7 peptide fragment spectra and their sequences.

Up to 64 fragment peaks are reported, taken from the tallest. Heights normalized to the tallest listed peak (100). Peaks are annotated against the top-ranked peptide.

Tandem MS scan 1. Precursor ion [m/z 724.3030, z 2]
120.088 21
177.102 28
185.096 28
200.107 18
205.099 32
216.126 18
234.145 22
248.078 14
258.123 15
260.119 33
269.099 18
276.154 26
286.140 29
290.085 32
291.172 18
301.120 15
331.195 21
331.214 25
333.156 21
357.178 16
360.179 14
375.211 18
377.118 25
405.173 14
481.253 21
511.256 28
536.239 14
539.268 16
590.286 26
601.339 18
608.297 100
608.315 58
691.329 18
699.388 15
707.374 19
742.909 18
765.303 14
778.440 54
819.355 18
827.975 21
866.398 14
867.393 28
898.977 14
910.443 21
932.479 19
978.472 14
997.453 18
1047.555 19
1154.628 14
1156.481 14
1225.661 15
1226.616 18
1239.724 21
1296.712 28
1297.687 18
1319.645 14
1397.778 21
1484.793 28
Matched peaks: y6 (608.297) | b2 (205.099) | a2 (177.102) | y5 (511.256) | y8 (867.393) | y6-H2O (590.286) | y7 (707.374) | y3 (291.172) | y10 (1156.481)
Proposed peptides:
1) GFSC[+57.0215]EC[+57.0215]VPGYSGK (confident, 99%)
Modifications: carbamidomethylation on C4 and carbamidomethylation on C6; Precursor neutral mass: 1446.591 Da; Order not fixed by the main ion series: G1-F2, C4-E5, G9-Y10, S11-K13

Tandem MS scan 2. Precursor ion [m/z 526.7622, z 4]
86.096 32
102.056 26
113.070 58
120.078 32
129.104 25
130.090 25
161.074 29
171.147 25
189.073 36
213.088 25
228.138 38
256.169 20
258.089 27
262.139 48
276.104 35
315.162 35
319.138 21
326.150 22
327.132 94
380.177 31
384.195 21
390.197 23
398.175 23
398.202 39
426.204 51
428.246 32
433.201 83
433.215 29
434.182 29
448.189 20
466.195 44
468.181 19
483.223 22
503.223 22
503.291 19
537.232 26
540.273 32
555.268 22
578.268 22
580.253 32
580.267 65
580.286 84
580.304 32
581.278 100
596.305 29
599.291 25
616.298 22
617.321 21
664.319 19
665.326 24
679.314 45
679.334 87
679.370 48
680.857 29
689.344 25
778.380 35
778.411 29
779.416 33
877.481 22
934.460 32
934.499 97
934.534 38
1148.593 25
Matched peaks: y9 (934.499) | int. PDN (327.132) | y6 (679.334) | y4 (433.201) | y5 (580.267) | y2 (262.139) | b2 (189.073) | b3 (276.104) | L/I immonium (86.096) | int. SLNL (428.246) | F immonium (120.078) | y7 (778.411) | a2 (161.074) | b3-H2O (258.089) | E immonium (102.056) | b6-NH3 (599.291) | b5 (503.223) | y8 (877.481) | int. FGN (319.138)
Proposed peptides:
1) GMSLNLEPDNVGVVVFGNDK (confident, 99%)
Modifications: none; Precursor neutral mass: 2103.020 Da; Order not fixed by the main ion series: G1-M2, L4-N5, L6-V11, G17-N18, D19-K20

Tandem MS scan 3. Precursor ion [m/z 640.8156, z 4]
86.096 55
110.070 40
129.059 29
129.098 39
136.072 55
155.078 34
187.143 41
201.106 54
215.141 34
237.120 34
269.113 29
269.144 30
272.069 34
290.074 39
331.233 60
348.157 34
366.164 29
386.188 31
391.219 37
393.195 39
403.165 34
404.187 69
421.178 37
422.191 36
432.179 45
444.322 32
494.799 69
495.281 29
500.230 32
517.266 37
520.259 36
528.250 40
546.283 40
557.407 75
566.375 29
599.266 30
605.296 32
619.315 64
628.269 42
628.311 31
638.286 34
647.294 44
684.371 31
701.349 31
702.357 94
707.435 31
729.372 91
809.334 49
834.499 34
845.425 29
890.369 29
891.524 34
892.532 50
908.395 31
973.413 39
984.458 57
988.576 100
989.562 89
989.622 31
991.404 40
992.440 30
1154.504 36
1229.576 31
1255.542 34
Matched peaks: y9 (988.576) | y5 (557.407) | y9^2+ (494.799) | y3 (331.233) | L/I immonium (86.096) | b7 (809.334) | b11-H2O^2+ (628.269) | H immonium (110.070) | b10-H2O (1154.504) | int. TYT-H2O (348.157) | y7 (834.499) | b2-H2O (272.069) | y8 (891.524) | b11-H2O (1255.542) | y4 (444.322) | b8 (908.395) | int. TYT (366.164) | b8-H2O (890.369)
Proposed peptides:
1) EC[+57.0215]PEGHVVTYTPMAPGNYLIAIK (fairly confident, 90%)
Modifications: carbamidomethylation on C2; Precursor neutral mass: 2559.233 Da; Order not fixed by the main ion series: E1-V7, T9-A14, N17-Y18, A21-K23

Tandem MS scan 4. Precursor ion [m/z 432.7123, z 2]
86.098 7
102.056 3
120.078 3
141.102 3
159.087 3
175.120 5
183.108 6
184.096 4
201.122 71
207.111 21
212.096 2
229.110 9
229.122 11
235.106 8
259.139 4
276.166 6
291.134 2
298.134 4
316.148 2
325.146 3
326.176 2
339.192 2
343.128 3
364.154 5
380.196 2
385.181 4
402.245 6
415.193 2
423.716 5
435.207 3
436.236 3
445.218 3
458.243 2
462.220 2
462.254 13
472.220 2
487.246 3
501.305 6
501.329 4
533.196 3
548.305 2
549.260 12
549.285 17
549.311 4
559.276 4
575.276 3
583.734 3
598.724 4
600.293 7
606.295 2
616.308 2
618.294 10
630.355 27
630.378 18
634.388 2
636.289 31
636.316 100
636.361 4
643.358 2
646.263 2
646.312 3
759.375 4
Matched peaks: y5 (636.316) | a2 (201.122) | y4 (549.285) | y3 (462.254) | b2 (229.122) | y5-H2O (618.294) | L/I immonium (86.098) | y2 (276.166) | y1 (175.120) | precursor-H2O^2+ (423.716) | y2-NH3 (259.139) | b4-H2O (385.181) | y3-NH3 (445.218) | b3 (316.148)
Proposed peptides:
1) DLSSWTR (confident, 99%)
Modifications: none; Precursor neutral mass: 863.410 Da; Order not fixed by the main ion series: D1-L2

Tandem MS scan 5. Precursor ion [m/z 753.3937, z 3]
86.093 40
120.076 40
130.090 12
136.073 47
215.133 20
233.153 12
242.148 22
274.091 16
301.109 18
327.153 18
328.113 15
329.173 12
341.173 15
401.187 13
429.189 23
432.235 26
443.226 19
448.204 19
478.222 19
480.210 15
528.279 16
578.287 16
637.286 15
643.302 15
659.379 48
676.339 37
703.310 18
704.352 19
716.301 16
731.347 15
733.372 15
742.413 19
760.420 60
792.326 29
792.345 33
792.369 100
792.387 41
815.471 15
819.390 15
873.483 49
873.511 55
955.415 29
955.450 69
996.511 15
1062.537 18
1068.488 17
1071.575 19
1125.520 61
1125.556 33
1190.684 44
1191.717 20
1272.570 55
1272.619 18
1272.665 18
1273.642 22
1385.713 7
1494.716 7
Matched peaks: b7 (792.369) | b10 (1125.520) | y7 (760.420) | y8 (873.511) | y6 (659.379) | Y immonium (136.073) | y11 (1190.684) | b8 (955.415) | y7-H2O (742.413) | b8^2+ (478.222) | b11 (1272.619) | y5-H2O (528.279) | b12 (1385.713)
Proposed peptides:
1) RSQAYADYIGFILTLNEGVK (fairly confident, 90%)
Modifications: none; Precursor neutral mass: 2257.159 Da; Order not fixed by the main ion series: R1-D7, L15-K20

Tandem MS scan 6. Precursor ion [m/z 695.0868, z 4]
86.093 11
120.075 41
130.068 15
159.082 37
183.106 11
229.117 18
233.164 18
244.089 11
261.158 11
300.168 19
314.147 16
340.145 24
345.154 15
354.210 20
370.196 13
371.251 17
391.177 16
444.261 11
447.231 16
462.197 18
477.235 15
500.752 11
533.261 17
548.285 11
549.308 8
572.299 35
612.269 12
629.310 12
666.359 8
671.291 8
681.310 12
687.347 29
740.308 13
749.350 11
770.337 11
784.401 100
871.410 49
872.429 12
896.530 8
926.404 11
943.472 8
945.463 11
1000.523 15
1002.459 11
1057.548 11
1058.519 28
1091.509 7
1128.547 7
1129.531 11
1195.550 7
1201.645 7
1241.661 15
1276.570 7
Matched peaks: y7 (784.401) | y6 (687.347) | y3-NH3 (354.210) | b2 (229.117) | int. QNA (314.147) | b6-NH3 (612.269) | y10 (1128.547) | b11 (1276.570)
Proposed peptides:
1) LDSQNAQGFEWLFLAWSPDNSPVR (fairly confident, 90%)
Modifications: none; Precursor neutral mass: 2776.318 Da; Order not fixed by the main ion series: L1-D2, S3-W11, L12-L14, A15-S17, D19-R24

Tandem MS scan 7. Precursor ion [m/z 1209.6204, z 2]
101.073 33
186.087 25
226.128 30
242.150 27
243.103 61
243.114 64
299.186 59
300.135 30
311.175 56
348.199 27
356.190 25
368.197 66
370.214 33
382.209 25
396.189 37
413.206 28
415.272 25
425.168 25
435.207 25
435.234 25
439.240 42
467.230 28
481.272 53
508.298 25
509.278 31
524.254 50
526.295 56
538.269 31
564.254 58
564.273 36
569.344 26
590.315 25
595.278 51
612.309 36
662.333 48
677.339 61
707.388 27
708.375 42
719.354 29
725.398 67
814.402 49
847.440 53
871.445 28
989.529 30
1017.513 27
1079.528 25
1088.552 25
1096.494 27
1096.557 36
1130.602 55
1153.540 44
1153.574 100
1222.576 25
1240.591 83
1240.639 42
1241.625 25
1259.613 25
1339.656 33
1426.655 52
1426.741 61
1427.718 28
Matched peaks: y12 (1153.574) | y13 (1240.591) | b8 (725.398) | y7 (677.339) | y6 (564.254) | b6 (526.295) | y18^2+ (847.440) | y8 (814.402) | b8-NH3 (708.375) | b5-NH3 (396.189) | y11 (1096.557) | y14 (1339.656) | b6-NH3 (509.278) | b5 (413.206) | b19^2+ (871.445) | b8-H2O (707.388) | y13-H2O (1222.576) | y11-NH3 (1079.528) | y23^2+ (1088.552) | b6-H2O (508.298) | b4 (356.190)
Proposed peptides:
1) GGQIGLQAPGLSVSGPQGHLESGSGK (fairly confident, 90%)
Modifications: none; Precursor neutral mass: 2417.226 Da; Order not fixed by the main ion series: G1-Q3, Q7-A8, P9-S12, P16-G18, E21-K26

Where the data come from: Source organism: Homo sapiens. Enzyme used for proteolysis: trypsin. Tandem mass spectra were obtained on TripleTOF 5600.